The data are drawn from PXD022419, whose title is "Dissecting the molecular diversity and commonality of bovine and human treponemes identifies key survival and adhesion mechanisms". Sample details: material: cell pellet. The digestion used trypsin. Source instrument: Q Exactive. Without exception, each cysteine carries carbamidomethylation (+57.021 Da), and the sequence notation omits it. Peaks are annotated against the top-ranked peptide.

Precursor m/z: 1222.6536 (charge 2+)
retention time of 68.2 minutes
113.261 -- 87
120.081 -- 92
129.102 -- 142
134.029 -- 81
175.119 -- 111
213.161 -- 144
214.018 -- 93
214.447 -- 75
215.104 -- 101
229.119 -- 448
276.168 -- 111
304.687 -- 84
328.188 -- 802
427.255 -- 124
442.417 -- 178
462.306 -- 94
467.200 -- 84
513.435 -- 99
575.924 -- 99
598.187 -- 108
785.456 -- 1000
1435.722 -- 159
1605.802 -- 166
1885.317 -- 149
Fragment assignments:
| m/z | ion |
|---|---|
| 785.456 | y7 |
| 328.188 | b3 |
| 229.119 | b2 |
| 1435.722 | y12 |
| 213.161 | int VL |
| 427.255 | int DVLV |
| 276.168 | y2 |
| 175.119 | y1 |
| 215.104 | int DV |
| 120.081 | immonium F |
Best candidate: IDVLVNNAGIMDEFKPVAEITR (prob. 0.90)
Mods: none
Molecular formula: C108H178N28O34S
Precursor mass error: +6.0 ppm
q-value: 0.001
Protein: Oxidoreductase, short chain dehydrogenase/reductase family protein (FUT82_04375, A0A0B7GW07)
Location: 83-104
Precursor neutral mass: 2443.293 Da
Order not fixed by the main ion series: I1-D2, L4-I10, M11-K15, P16-I20